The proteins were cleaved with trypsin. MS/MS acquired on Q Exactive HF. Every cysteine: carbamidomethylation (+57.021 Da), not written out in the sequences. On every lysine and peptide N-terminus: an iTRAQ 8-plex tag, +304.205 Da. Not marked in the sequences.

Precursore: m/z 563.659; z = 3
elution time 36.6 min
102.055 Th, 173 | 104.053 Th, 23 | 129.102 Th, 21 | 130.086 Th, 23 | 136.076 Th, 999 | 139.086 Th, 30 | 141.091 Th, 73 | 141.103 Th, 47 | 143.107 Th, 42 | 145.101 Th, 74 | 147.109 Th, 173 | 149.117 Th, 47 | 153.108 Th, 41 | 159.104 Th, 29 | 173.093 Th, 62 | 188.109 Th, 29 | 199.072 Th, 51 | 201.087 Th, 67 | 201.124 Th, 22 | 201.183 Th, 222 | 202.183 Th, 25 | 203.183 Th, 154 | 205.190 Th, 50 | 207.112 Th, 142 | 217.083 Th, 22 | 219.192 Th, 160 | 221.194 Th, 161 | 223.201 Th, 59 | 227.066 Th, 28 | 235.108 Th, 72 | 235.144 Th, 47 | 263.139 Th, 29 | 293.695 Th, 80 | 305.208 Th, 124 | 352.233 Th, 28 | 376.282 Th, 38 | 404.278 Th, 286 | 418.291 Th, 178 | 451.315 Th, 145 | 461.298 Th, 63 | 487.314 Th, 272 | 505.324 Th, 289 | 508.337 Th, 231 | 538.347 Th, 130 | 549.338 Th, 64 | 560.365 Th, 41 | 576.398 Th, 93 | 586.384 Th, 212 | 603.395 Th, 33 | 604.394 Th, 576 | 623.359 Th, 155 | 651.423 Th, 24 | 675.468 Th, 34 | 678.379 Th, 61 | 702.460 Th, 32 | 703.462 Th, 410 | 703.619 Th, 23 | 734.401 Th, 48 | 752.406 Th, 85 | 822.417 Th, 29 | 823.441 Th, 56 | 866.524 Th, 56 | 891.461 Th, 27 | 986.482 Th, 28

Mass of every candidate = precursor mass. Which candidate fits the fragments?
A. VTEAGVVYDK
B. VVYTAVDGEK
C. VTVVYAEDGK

Best fit: C

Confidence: 0.99
Assignments:
* 451.315 = y1+
* 508.337 = y2+
* 623.359 = y3+
* 752.406 = y4+
* 823.441 = y5+
* 404.278 = b1+
* 505.324 = b2+
* 604.394 = b3+
* 703.462 = b4+
* 866.524 = b5+
* 734.401 = y4-H2O+
* 487.314 = b2-H2O+
* 586.384 = b3-H2O+
* 376.282 = a1+
* 576.398 = a3+
* 675.468 = a4+
* 173.093 = int. AE-CO
* 201.087 = int. AE
* 201.124 = int. TV
* 207.112 = int. YA-CO
* 235.108 = int. YA
* 235.144 = int. VY-CO
* 263.139 = int. VY
* 102.055 = immonium E
* 136.076 = immonium Y
* 305.208 = whole tag